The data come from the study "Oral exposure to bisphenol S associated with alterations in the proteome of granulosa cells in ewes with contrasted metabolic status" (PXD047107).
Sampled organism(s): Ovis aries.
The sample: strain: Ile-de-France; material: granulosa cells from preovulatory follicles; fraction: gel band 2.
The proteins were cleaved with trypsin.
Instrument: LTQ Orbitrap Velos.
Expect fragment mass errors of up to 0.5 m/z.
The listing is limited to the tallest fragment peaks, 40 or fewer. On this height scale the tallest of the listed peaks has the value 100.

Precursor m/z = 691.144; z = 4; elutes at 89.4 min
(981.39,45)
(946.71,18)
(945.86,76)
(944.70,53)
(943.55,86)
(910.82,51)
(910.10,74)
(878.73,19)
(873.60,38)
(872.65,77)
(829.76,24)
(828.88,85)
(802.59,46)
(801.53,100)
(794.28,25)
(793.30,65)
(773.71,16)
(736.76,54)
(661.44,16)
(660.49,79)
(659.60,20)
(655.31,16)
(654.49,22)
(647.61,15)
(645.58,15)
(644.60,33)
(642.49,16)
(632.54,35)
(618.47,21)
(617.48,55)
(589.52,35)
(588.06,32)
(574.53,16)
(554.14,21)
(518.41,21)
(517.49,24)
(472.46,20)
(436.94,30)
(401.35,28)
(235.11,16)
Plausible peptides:
- RPYTVAIAAYALALLGKLEDDRLTK - high
Chemical formula: C126H209N33O36
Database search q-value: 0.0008
Observed mass: 2760.547 Da
Order not shown by the fragments: R1-V5, A6-I7, A13-L14, G16-D20, R22-K25
Explained peaks:
| m/z | ion |
|---|---|
| 517.49 | y4 |
| 632.54 | y5 |
| 588.06 | y10(2+) |
| 644.60 | y11(2+) |
| 736.76 | y13(2+) |
| 793.30 | y14(2+) |
| 828.88 | y15(2+) |
| 910.10 | y16(2+) |
| 945.86 | y17(2+) |
| 981.39 | y18(2+) |
| 654.49 | y18(3+) |
| 617.48 | b5 |
| 401.35 | b7(2+) |
| 872.65 | b8 |
| 436.94 | b8(2+) |
| 472.46 | b9(2+) |
| 554.14 | b10(2+) |
| 589.52 | b11(2+) |
| 801.53 | b7 or b22(3+) |
| 943.55 | b18(2+) or b9 |
| 618.47 | b5 M+1 |
| 873.60 | b8 M+1 |